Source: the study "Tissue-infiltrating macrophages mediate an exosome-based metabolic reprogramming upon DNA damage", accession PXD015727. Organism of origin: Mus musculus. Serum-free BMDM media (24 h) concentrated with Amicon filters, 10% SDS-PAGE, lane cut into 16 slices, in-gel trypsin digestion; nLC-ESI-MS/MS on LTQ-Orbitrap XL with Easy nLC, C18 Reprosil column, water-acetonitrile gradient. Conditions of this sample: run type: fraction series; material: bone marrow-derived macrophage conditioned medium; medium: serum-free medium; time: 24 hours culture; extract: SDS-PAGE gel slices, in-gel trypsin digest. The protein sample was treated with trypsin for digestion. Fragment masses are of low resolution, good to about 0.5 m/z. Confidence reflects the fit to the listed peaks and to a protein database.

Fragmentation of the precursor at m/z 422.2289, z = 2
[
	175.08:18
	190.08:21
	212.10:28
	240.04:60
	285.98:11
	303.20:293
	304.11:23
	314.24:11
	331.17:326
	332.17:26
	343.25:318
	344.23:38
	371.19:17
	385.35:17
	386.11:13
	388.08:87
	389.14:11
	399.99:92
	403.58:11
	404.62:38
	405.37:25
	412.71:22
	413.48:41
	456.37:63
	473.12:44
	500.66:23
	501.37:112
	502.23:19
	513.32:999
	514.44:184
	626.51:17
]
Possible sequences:
1. [Carbamidomethyl]-C[Carbamidomethyl]LGIPAR | 90%
Chemical formula: C35H62N12O10S; Error: -0.0 ppm; Explained intensity: 82%; Bonds covered: 3 of 6; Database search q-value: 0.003; Measured neutral mass: 842.443 Da; Residues the ladder does not order: C1-L2, P5-R7
Peak assignments: 513.32 y(5) | 331.17 b(2) | 343.25 y(3) | 303.20 a(2) | 514.44 y(5)+i | 501.37 b(4) | 388.08 b(3) | 456.37 y(4) | 413.48 prec-H2O^2 | 190.08 a(1) | 502.23 b(4)+i | 389.14 b(3)+i